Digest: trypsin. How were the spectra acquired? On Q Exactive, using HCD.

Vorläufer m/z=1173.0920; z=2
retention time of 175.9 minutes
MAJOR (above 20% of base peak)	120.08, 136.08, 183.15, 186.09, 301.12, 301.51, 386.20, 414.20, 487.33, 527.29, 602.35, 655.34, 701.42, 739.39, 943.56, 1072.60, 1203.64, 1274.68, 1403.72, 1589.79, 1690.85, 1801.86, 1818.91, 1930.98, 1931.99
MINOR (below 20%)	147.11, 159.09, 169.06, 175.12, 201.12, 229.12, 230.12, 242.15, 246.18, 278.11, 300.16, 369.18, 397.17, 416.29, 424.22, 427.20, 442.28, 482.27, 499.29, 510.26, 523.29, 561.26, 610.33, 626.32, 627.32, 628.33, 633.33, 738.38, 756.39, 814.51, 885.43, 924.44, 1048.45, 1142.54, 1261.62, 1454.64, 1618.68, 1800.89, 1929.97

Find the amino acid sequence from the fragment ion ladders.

From precursor m/z 1173.0920 and charge 2+, the neutral mass comes to 2344.169 Da.

The y ions, taken from the C-terminus, build up from water plus a proton (19.018):
y1 147.11: +128.09 = K
y2 246.18: +99.07 = V
y4 416.29: +170.11 = tentatively A + V, or G + L/I, order unknown
y5 487.33: +71.04 = A
y6 602.35: +115.02 = D
y7 701.42: +99.07 = V
y8 814.51: +113.09 = L/I
y9 943.56: +129.05 = E
y10 1072.60: +129.04 = E
y11 1203.64: +131.04 = M
y12 1274.68: +71.04 = A
y13 1403.72: +129.04 = E
y14 1589.79: +186.07 = W
y15 1690.85: +101.06 = T
y16 1818.91: +128.06 = Q
y17 1931.99: +113.08 = L/I
Step from the last y ion to MH+: 413.19 = a gap (residues unknown)

Start at 1.007 (a proton) and follow the b series from the N-terminus:
b2 186.09: +185.08 = tentatively A + N, or G + Q, order unknown
b3 301.12: +115.03 = D
b4 414.20: +113.08 = L/I
b5 527.29: +113.09 = L/I
b6 655.34: +128.05 = Q
b7 756.39: +101.05 = T
b? 1142.54: +386.15 = a gap (residues unknown)

These singly charged ions give only part of the sequence: [185.08]DLLQTWEAMEELVDA[170.11]VK. Read L as L or I.

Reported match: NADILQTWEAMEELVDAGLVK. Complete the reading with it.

185.08 = NA (calculated 185.080)
170.11 = GL (calculated 170.106)
Calculated mass 2344.162 Da; observed 2344.169 Da.

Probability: 99%
Matched peaks: y1 (147.11), y2 (246.18), y4 (416.29), y5 (487.33), y6 (602.35), y7 (701.42), y8 (814.51), y9 (943.56), y10 (1072.60), y11 (1203.64), y12 (1274.68), y13 (1403.72), y14 (1589.79), y15 (1690.85), y16 (1818.91), y17 (1931.99), b2 (186.09), b3 (301.12), b4 (414.20), b5 (527.29), b6 (655.34), b7 (756.39), b10 (1142.54), y16-18 (1800.89), y16-17 (1801.86), b2-17 (169.06), b4-17 (397.17), b5-17 (510.26), b7-18 (738.38), a4 (386.20), a5 (499.29), int(DI-28) (201.12), int(DI) (229.12), int(QT) (230.12), int(LQ) (242.15), int(ADI) (300.16), Imm-W (159.09)